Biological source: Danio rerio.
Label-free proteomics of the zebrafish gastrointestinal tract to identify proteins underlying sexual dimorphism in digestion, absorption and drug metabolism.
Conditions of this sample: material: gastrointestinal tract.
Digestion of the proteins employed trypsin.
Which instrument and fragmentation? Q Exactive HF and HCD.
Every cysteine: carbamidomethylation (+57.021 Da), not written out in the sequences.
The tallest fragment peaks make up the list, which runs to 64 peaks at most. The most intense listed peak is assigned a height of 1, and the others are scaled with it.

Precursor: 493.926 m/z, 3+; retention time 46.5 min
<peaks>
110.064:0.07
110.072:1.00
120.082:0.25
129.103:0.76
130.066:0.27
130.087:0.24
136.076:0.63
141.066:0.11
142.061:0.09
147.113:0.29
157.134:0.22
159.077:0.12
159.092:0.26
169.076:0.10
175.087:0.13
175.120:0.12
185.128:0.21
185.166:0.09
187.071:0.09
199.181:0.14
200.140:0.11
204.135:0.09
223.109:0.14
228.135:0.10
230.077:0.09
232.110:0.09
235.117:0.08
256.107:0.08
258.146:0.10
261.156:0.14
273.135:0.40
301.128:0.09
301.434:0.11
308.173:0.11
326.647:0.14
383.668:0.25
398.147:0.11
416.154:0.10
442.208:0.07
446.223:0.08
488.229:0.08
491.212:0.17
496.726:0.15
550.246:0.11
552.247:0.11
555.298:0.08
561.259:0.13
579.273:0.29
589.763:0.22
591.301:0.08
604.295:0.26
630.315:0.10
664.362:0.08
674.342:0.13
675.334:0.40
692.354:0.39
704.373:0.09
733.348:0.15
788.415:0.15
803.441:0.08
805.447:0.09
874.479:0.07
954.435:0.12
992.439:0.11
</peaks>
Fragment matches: y_1 +K = 147.11, y_2 +N = 261.16, y_4 +DD = 491.21, y_5 +L = 604.30, y_6 +A = 675.33, y_7 +I = 788.42, b_5 = 579.27, b_6 +I = 692.35, b_7 +I = 805.45, y_1-H2O = 129.10, y_1-NH3 = 130.09, b_5-H2O = 561.26, b_6-H2O = 674.34, a_6 = 664.36, imm H = 110.07
Proposed peptides:
#1 [Carbamyl]-HPMGLIIALDDNK (very low, 35%)